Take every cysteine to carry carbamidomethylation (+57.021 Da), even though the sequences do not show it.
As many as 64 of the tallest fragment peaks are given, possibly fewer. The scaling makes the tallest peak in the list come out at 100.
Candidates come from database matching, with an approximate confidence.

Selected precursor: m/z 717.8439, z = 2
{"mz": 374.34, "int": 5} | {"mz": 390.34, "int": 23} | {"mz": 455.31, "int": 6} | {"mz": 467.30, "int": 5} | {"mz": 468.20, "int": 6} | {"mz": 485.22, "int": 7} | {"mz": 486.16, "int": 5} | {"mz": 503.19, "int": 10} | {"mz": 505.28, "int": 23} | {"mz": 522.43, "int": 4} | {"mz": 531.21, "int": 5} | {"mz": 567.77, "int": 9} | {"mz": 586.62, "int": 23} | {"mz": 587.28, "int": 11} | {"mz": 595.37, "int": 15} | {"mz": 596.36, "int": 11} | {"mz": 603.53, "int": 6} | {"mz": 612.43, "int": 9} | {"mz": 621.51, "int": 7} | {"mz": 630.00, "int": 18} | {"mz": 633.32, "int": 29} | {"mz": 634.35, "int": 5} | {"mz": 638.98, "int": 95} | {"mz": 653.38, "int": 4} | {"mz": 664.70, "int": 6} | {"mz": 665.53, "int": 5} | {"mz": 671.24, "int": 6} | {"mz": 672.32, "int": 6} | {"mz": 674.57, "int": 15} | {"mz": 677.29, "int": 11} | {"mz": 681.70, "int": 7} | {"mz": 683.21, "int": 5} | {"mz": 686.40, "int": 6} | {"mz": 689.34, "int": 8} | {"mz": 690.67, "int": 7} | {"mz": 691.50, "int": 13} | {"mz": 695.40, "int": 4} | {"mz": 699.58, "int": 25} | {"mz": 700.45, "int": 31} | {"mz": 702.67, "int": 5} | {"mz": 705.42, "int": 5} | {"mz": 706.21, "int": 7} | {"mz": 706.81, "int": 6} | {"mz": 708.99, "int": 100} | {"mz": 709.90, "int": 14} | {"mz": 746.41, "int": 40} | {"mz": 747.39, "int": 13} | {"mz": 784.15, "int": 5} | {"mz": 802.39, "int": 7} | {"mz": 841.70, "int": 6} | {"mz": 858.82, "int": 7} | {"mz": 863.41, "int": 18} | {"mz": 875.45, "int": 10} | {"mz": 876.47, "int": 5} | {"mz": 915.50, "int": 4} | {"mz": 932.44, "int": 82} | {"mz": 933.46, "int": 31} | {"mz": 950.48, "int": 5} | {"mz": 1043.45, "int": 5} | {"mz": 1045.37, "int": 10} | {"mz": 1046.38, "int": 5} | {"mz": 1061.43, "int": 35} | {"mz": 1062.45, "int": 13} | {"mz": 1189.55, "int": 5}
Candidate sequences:
* SASQEGELQDSKR (prob. 99%)
Modified residues: none
Precursor error: -1.0 ppm
Matched intensity: 67%
Backbone bonds with an ion: 10 of 12
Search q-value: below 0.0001
Peak labels:
{"mz": 374.34, "int": 5} n/a | {"mz": 390.34, "int": 23} y_3 | {"mz": 455.31, "int": 6} n/a | {"mz": 467.30, "int": 5} n/a | {"mz": 468.20, "int": 6} n/a | {"mz": 485.22, "int": 7} b_5-H2O | {"mz": 486.16, "int": 5} n/a | {"mz": 503.19, "int": 10} b_5 | {"mz": 505.28, "int": 23} y_4 | {"mz": 522.43, "int": 4} n/a | {"mz": 531.21, "int": 5} y_9++ | {"mz": 567.77, "int": 9} n/a | {"mz": 586.62, "int": 23} n/a | {"mz": 587.28, "int": 11} n/a | {"mz": 595.37, "int": 15} y_10++ | {"mz": 596.36, "int": 11} n/a | {"mz": 603.53, "int": 6} n/a | {"mz": 612.43, "int": 9} n/a | {"mz": 621.51, "int": 7} n/a | {"mz": 630.00, "int": 18} y_11-H2O++ | {"mz": 633.32, "int": 29} y_5 | {"mz": 634.35, "int": 5} y_5 13C | {"mz": 638.98, "int": 95} y_11++ | {"mz": 653.38, "int": 4} n/a | {"mz": 664.70, "int": 6} n/a | {"mz": 665.53, "int": 5} n/a | {"mz": 671.24, "int": 6} b_7-H2O | {"mz": 672.32, "int": 6} b_7-NH3 | {"mz": 674.57, "int": 15} y_12++ | {"mz": 677.29, "int": 11} n/a | {"mz": 681.70, "int": 7} n/a | {"mz": 683.21, "int": 5} n/a | {"mz": 686.40, "int": 6} n/a | {"mz": 689.34, "int": 8} b_7 | {"mz": 690.67, "int": 7} n/a | {"mz": 691.50, "int": 13} n/a | {"mz": 695.40, "int": 4} n/a | {"mz": 699.58, "int": 25} n/a | {"mz": 700.45, "int": 31} n/a | {"mz": 702.67, "int": 5} n/a | {"mz": 705.42, "int": 5} n/a | {"mz": 706.21, "int": 7} n/a | {"mz": 706.81, "int": 6} n/a | {"mz": 708.99, "int": 100} precursor-H2O++ | {"mz": 709.90, "int": 14} n/a | {"mz": 746.41, "int": 40} y_6 | {"mz": 747.39, "int": 13} y_6 13C | {"mz": 784.15, "int": 5} n/a | {"mz": 802.39, "int": 7} b_8 | {"mz": 841.70, "int": 6} n/a | {"mz": 858.82, "int": 7} n/a | {"mz": 863.41, "int": 18} n/a | {"mz": 875.45, "int": 10} y_7 | {"mz": 876.47, "int": 5} y_7 13C | {"mz": 915.50, "int": 4} y_8-NH3 | {"mz": 932.44, "int": 82} y_8 | {"mz": 933.46, "int": 31} y_8 13C | {"mz": 950.48, "int": 5} n/a | {"mz": 1043.45, "int": 5} y_9-H2O | {"mz": 1045.37, "int": 10} b_10 | {"mz": 1046.38, "int": 5} b_10 13C | {"mz": 1061.43, "int": 35} y_9 | {"mz": 1062.45, "int": 13} y_9 13C | {"mz": 1189.55, "int": 5} y_10

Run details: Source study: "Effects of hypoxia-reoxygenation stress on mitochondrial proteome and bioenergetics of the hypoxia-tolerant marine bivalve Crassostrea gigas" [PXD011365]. Organism(s): Magallana gigas. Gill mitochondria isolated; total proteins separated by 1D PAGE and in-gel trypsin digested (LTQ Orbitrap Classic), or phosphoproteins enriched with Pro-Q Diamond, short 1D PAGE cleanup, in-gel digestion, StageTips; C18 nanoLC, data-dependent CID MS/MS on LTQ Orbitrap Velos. Recorded for this sample: material: gill mitochondria; extract: phosphoprotein-enriched mitochondrial proteins. The digest was prepared with trypsin. Expect fragment mass errors of up to 0.5 m/z.